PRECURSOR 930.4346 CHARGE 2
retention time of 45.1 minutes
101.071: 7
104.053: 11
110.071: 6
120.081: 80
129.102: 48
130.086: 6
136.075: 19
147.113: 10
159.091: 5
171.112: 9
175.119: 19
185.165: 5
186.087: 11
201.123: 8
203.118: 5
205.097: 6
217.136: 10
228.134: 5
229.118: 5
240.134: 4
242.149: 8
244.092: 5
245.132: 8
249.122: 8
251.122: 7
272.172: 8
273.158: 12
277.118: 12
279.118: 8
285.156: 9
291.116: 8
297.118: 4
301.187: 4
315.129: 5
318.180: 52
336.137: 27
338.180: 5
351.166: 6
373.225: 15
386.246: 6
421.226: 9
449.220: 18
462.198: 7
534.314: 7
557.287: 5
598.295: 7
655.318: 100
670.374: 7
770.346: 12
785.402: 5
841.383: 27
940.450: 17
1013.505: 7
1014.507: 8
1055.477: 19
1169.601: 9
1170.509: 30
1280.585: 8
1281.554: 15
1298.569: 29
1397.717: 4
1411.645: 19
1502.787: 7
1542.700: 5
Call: IGFMLQDDVADGPYYR 99%
Molecular formula: C84H122N20O26S | Precursor mass error: -0.7 ppm | Cleavages seen: 13 of 15 | Measured neutral mass: 1858.855 Da | Specificity: one end was not made by the enzyme | Order taken from the database: I1-G2, P13-Y14
Interpreted peaks:
- 175.119: y1
- 338.180: y2
- 598.295: y4
- 655.318: y5
- 770.346: y6
- 841.383: y7
- 940.450: y8
- 1055.477: y9
- 1170.509: y10
- 1298.569: y11
- 1411.645: y12
- 1542.700: y13
- 171.112: b2
- 318.180: b3
- 449.220: b4
- 421.226: a4
- 205.097: int. GF
- 217.136: int. ML-CO
- 242.149: int. LQ
- 244.092: int. QD
- 245.132: int. ML
- 251.122: int. FM-CO
- 279.118: int. FM
- 336.137: int. GFM
- 101.071: imm. Q
- 104.053: imm. M
- 120.081: imm. F
- 136.075: imm. Y

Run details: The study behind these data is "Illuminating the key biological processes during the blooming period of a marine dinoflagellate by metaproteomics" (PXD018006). The specimen is from Prorocentrum donghaiense. The proteins underwent trypsin digestion. The instrument was Q Exactive HF, and the fragmentation method was HCD.